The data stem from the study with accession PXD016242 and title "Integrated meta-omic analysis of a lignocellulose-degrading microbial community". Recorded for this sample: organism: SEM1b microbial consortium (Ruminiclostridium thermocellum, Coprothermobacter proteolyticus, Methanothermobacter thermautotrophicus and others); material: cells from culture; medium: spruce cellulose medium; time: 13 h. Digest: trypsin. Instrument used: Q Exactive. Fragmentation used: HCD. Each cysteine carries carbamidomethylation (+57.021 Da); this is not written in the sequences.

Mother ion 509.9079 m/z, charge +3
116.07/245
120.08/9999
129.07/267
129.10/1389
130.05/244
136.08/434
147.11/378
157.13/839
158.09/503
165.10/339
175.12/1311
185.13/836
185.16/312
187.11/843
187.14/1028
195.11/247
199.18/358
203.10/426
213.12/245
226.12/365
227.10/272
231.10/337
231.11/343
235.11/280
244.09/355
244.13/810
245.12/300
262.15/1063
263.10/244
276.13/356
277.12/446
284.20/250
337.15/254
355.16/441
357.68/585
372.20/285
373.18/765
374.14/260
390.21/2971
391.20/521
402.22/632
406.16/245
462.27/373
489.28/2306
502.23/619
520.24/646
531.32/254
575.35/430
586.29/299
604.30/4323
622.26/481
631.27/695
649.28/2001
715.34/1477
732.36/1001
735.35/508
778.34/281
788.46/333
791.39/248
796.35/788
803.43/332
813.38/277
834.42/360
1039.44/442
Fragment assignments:
mz,ion
175.12,y1 +R
262.15,y2 +S
390.21,y3 +Q
489.28,y4 +V
604.30,y5 +D
732.36,y6 +Q
244.13,b2 +KD
391.20,b3 +F
520.24,b4 +E
649.28,b5 +E
796.35,b6 +F
1039.44,b8 +QD
158.09,y1-NH3
245.12,y2-NH3
372.20,y3-H2O
586.29,y5-H2O
715.34,y6-NH3
357.68,y6-H2O 2+
226.12,b2-H2O
227.10,b2-NH3
373.18,b3-H2O
502.23,b4-H2O
631.27,b5-H2O
778.34,b6-H2O
235.11,internal-DF-CO
244.09,internal-QD
263.10,internal-DF
276.13,internal-FQ
277.12,internal-FE
406.16,internal-FEE
120.08,immonium F
Best match: KDFEEFQDVQSR, 0.99
Share of listed intensity explained: 72% | Backbone bonds with an ion: 10 of 11 | Taxon: Acetivibrio thermocellus | Neutral mass: 1526.702 Da | Residues the ladder does not order: K1-D2